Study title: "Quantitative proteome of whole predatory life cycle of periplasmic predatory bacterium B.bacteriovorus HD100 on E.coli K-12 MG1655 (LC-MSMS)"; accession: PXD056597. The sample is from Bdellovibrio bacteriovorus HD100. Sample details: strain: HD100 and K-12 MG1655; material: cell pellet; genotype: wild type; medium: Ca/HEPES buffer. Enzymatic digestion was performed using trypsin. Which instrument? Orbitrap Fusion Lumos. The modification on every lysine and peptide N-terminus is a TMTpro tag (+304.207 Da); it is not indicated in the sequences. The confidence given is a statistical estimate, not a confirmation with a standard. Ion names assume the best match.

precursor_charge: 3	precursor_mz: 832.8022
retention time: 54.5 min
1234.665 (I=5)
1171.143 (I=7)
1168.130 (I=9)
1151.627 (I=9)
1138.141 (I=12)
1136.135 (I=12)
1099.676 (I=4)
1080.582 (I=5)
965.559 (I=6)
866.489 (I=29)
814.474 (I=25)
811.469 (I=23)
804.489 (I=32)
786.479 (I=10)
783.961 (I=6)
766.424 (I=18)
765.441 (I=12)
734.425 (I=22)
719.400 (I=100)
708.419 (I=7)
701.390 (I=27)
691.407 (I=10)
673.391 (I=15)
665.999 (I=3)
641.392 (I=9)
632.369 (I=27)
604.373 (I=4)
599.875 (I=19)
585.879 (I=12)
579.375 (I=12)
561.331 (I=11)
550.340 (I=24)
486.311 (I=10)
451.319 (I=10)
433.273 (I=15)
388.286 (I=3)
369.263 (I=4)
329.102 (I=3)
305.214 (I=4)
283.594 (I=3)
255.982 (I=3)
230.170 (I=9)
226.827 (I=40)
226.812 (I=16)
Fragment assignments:
451.32  y(1) +K
579.38  y(2) +Q
708.42  y(3) +E
765.44  y(4) +G
866.49  y(5) +T
965.56  y(6) +V
1080.58  y(7) +D
1151.63  y(8) +A
369.26  b(1)²⁺ +K
486.31  b(3)²⁺ +YA
1099.68  b(4) +Q
550.34  b(4)²⁺
599.88  b(5)²⁺ +V
673.39  b(6)²⁺ +M(+15.99)
766.42  b(8)²⁺ +AD
1234.67  y(9)-CH4SO
811.47  precursor-CH4SO³⁺
305.21  tag ion
Shortlist:
1. KYAQVM(+15.99)ADVTGEQK (secure)
PTMs: oxidation on M6; Chemical formula: C91[13C]21H185N21[15N]6O33S; Monoisotopic mass: 2495.3875 Da; Precursor mass error: -1.1 ppm; Protein: Citrate synthase (cit, Q6MK98); Protein's organism: Bdellovibrio bacteriovorus; Order not fixed by the main ion series: Y2-A3